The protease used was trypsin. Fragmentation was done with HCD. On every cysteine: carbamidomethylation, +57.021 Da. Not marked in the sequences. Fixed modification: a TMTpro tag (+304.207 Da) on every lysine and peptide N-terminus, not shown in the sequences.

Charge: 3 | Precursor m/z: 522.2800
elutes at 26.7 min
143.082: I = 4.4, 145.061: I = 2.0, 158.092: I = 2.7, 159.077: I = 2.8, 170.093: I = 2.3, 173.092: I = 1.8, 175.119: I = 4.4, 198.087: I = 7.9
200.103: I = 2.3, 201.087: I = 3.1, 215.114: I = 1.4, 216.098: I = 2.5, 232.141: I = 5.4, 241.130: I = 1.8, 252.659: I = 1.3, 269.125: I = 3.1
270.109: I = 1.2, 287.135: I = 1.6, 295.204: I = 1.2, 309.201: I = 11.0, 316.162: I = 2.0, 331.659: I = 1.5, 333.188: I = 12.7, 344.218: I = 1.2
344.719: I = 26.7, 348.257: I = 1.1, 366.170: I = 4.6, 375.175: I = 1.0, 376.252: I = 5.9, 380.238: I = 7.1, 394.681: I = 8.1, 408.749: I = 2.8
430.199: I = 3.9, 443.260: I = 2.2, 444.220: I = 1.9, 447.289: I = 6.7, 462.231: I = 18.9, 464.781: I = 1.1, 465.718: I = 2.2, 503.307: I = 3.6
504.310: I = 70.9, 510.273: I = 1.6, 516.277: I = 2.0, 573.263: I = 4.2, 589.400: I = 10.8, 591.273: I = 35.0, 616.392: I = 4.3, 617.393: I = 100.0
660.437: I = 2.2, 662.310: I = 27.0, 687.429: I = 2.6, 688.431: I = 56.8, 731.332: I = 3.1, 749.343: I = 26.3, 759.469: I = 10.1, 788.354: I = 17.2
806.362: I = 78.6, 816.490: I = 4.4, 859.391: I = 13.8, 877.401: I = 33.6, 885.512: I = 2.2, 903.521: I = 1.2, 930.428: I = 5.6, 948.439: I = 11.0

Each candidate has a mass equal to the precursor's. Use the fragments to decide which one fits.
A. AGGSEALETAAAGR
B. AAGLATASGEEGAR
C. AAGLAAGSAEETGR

The answer is C. Matched fragment ions of the b and y series: 3 for A, 8 for B and 20 for C.

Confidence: very high
Peak labels: 175.119 -> y1 +R; 232.141 -> y2 +G; 333.188 -> y3 +T; 462.231 -> y4 +E; 591.273 -> y5 +E; 662.310 -> y6 +A; 331.659 -> y6^2; 749.343 -> y7 +S; 375.175 -> y7^2; 806.362 -> y8 +G; 877.401 -> y9 +A; 948.439 -> y10 +A; 376.252 -> b1 +A; 447.289 -> b2 +A; 504.310 -> b3 +G; 617.393 -> b4 +L; 688.431 -> b5 +A; 759.469 -> b6 +A; 816.490 -> b7 +G; 903.521 -> b8 +S; 158.092 -> y1-17; 215.114 -> y2-17; 316.162 -> y3-17; 444.220 -> y4-18; 573.263 -> y5-18; 287.135 -> y5-18^2; 731.332 -> y7-18; 366.170 -> y7-18^2; 788.354 -> y8-18; 394.681 -> y8-18^2; 859.391 -> y9-18; 430.199 -> y9-18^2; 930.428 -> y10-18; 465.718 -> y10-18^2; 885.512 -> b8-18; 348.257 -> a1; 589.400 -> a4; 660.437 -> a5; 516.277 -> parent-18^3; 143.082 -> AA internal; 145.061 -> GS internal; 159.077 -> SA internal; 173.092 -> AE-28 internal; 198.087 -> AGS-18 internal; 200.103 -> AAG internal; 201.087 -> AE internal; 216.098 -> AGS internal